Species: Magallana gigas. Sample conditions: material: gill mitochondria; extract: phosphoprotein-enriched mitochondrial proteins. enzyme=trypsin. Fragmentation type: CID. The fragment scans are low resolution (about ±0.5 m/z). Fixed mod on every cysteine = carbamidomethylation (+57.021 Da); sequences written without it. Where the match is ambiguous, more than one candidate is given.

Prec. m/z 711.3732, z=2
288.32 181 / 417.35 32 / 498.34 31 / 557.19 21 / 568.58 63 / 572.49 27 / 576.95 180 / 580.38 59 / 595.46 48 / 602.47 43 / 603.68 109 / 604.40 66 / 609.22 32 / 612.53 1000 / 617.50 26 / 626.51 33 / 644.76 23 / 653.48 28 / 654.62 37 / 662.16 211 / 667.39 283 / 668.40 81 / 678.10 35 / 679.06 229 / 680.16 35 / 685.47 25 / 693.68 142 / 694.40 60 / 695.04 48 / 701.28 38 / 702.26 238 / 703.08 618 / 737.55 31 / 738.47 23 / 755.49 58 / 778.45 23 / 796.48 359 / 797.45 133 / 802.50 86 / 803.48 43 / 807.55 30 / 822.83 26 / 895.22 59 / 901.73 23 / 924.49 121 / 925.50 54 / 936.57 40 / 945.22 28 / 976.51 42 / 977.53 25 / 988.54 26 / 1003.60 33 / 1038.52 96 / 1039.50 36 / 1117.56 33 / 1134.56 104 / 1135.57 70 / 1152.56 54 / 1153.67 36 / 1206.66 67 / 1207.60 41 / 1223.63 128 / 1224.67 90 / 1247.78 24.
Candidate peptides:
- VVANNKESYELR	almost certain, 99%
Theoretical neutral mass: 1420.7310 Da
Precursor error: +0.6 ppm
Matched intensity: 62%
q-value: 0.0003
Peak labels: y2 = 288.32, y3 = 417.35, b5 = 498.34, y9++ = 576.95, y4 = 580.38, y10++ = 612.53, b6 = 626.51, y11++ = 662.16, y5 = 667.39, y5 isotope = 668.40, prec-H2O++ = 702.26, b7 = 755.49, y6-H2O = 778.45, y6 = 796.48, y6 isotope = 797.45, y7 = 924.49, y7 isotope = 925.50, b9-NH3 = 988.54, y8 = 1038.52, y8 isotope = 1039.50, b10-NH3 = 1117.56, b10 = 1134.56, y9 = 1152.56, y9 isotope = 1153.67, y10-NH3 = 1206.66, y10-NH3 isotope = 1207.60, y10 = 1223.63, y10 isotope = 1224.67, b11 = 1247.78